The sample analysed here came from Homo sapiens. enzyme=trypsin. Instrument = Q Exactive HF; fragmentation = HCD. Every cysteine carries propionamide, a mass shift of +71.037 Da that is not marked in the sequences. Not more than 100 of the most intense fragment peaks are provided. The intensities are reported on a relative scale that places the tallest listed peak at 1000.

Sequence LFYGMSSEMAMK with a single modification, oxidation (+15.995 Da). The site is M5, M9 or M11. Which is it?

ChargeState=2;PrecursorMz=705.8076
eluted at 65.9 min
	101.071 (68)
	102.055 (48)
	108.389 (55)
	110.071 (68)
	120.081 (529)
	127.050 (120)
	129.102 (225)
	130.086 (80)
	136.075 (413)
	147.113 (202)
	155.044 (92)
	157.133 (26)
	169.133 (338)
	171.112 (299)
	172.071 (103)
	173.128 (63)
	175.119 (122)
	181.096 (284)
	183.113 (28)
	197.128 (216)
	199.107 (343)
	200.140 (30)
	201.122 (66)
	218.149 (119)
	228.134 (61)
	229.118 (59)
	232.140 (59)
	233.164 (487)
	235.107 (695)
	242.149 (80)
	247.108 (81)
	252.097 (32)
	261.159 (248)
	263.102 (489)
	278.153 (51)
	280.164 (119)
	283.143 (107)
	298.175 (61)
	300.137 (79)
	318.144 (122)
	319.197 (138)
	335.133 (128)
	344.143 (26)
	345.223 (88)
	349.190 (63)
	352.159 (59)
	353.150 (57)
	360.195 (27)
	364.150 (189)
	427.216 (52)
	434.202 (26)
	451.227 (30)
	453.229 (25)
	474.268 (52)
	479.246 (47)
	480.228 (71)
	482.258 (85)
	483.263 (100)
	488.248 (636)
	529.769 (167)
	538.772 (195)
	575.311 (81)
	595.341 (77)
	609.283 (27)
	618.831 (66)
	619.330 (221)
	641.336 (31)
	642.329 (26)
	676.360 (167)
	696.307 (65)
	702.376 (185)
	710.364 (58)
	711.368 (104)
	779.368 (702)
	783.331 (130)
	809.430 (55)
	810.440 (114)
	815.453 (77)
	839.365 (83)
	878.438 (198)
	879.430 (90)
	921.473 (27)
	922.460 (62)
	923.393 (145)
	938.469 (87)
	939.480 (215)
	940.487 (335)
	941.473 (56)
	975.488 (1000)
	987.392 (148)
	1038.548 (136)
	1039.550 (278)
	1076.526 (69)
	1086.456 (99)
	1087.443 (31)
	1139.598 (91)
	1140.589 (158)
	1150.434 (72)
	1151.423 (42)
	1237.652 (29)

The peptide is LFYGM[Oxidation]SSEMAMK, with the modification on M5. Judged by y4 at 480.228, y6 at 696.307 and y7 at 783.331, the fit is to M5 and not to M9. With the modification on M5 there is a fit to y4 at 480.228, y6 at 696.307 and y7 at 783.331; with it on M11 there is not.

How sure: 99%
Interpreted peaks: Imm-E at 102.055, Imm-F at 120.081, y1-H2O at 129.102, y1-NH3 at 130.086, Imm-Y at 136.075, y1 at 147.113, a2 at 233.164, b2 at 261.159, y2 at 278.153, y3 at 349.190, y4 at 480.228, y6 at 696.307, y7 at 783.331, y9-CH4SO at 923.393, y9 at 987.392, y10-CH4SO at 1086.456